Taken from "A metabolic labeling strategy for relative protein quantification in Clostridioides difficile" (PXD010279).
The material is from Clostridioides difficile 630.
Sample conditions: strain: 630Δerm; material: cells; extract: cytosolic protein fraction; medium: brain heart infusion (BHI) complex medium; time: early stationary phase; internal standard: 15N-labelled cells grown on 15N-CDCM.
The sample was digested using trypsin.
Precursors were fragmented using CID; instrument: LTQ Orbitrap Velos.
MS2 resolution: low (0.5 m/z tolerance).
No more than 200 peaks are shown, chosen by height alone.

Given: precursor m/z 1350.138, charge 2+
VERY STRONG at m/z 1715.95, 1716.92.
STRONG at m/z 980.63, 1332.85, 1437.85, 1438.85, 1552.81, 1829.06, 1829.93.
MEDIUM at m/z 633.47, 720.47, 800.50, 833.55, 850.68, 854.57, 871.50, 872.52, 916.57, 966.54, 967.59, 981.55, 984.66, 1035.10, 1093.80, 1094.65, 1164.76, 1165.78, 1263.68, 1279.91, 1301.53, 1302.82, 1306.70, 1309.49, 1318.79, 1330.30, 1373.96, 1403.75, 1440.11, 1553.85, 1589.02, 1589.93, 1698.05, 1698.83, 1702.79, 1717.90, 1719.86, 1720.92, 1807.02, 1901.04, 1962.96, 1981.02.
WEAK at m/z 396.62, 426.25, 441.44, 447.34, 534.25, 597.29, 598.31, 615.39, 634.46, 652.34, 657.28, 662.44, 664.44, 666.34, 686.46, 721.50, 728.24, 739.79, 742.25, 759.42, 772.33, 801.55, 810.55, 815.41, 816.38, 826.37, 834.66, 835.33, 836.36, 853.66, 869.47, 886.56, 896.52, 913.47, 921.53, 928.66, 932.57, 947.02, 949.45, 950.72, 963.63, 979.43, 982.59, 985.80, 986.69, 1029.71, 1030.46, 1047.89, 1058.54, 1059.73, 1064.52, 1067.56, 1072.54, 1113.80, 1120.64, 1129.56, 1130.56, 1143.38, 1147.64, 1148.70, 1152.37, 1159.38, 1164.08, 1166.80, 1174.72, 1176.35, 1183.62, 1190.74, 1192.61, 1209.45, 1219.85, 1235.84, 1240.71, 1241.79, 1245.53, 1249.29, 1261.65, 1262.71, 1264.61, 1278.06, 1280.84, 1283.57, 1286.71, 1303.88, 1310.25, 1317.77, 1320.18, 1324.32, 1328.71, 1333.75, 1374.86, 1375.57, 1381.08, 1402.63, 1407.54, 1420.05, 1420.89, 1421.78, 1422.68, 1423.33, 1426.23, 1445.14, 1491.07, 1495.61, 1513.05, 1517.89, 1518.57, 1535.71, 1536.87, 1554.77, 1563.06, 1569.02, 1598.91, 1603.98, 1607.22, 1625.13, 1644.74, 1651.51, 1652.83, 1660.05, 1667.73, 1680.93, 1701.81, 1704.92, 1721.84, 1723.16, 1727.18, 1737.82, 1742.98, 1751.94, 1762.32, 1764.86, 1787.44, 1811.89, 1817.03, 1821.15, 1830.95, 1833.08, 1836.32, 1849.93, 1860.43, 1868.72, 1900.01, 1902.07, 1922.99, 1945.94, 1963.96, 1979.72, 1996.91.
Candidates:
* AEVTDVANAIYDGTDAIM(ox)LSGETAAGK	0.99
Explained intensity: 43% | Backbone bonds with an ion: 14 of 26 | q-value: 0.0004 | Protein's organism: Clostridioides difficile
Fragment annotation:
ion	m/z
y5	447.34
y7	633.47
y8	720.47
y9	833.55
y10	980.63
y11	1093.80
y12	1164.76
y13	1279.91
y15	1437.85
y16	1552.81
y17	1715.95
y18	1829.06
y19	1900.01
b7	686.46
b8	800.50
b9	871.50
b10	984.66
b11	1147.64
b12	1262.71
b17	1719.86
y10-17	963.63
b9-17	854.57
b10-18	966.54
b10-17	967.59
b13-17	1302.82
b14-17	1403.75
b15-18	1517.89
b18-17	1849.93
b19-17	1962.96
y8+i	721.50
b8+i	801.55
y9+i	834.66
y10+i	981.55
b10+i	985.80
y11+i	1094.65
b11+i	1148.70
y12+i	1165.78
y13+i	1280.84
b13-17+i	1303.88
y15+i	1438.85
y16+i	1553.85
y17+i	1716.92
b17+i	1720.92
b19-17+i	1963.96